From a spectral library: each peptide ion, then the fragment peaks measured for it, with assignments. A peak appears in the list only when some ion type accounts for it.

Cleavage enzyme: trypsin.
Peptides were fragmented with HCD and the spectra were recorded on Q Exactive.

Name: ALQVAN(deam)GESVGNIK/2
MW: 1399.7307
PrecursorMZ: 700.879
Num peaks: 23
101.072 100 imm. Q
129.103 9 y1-18
147.113 10 y1
157.134 54 a2
185.129 40 b2
200.140 23 int(QV-28)
228.135 17 int(QV)
242.150 15 int(LQ)
244.093 2 int(AN(deam)G)
260.198 4 y2
299.171 4 int(QVA)
313.188 64 b3
373.135 2 int(AN(deam)GE)
412.255 10 b4
414.235 2 y4-17
431.262 21 y4
530.331 3 y5
617.363 11 y6
746.403 4 y7
803.423 16 y8
918.455 34 y9
989.492 43 y10
1088.559 15 y11
Estimated confidence: very high